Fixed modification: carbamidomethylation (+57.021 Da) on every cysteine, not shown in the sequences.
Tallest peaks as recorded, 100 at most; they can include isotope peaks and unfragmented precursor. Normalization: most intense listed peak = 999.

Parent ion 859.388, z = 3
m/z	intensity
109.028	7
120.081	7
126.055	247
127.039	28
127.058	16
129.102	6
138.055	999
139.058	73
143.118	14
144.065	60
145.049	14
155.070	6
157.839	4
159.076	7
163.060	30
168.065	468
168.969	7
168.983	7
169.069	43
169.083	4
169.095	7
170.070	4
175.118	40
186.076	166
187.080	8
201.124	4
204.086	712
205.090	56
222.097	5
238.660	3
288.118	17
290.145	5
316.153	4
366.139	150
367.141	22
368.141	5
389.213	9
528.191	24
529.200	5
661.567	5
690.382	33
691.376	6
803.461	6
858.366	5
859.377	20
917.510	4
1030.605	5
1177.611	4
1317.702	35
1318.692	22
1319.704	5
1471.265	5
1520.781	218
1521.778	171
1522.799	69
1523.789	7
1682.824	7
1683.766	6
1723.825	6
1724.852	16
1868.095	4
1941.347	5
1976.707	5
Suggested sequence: TGEIN(HexNAc3Hex4)ITSIVDR at M+1
ID confidence: fairly confident
Also possible: none found
Mods: an N-glycan of composition HexNAc3Hex4 on N5
Explained intensity: 83%
Cleavages seen: 3 of 11
Protein: Desmoglein-1 (DSG1, Q02413)
Location: 106-117
Neutral mass: 2575.142 Da (M+1 peak)
What each peak is: 138.055 -> HexNAc fragment oxonium, 139.058 -> HexNAc fragment oxonium M+1, 144.065 -> HexNAc fragment oxonium, 168.065 -> HexNAc-2H2O oxonium, 169.069 -> HexNAc-2H2O oxonium M+1, 170.070 -> HexNAc-2H2O oxonium M+2, 175.118 -> y1, 186.076 -> HexNAc-H2O oxonium, 187.080 -> HexNAc-H2O oxonium M+1, 201.124 -> internal SI, 204.086 -> HexNAc oxonium, 205.090 -> HexNAc oxonium M+1, 288.118 -> b3, 366.139 -> HexHexNAc oxonium, 367.141 -> HexHexNAc oxonium M+1, 368.141 -> HexHexNAc oxonium M+2, 528.191 -> Hex2HexNAc oxonium, 690.382 -> y6, 1317.702 -> Y0, 1520.781 -> Y1, 1521.778 -> Y1 M+1

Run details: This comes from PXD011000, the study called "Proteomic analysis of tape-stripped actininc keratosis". Source species: Homo sapiens. Sample conditions: material: tape-stripped skin stratum corneum; clinical group: normal skin. The proteins underwent trypsin digestion. MS instrument: Q Exactive | fragmentation: HCD.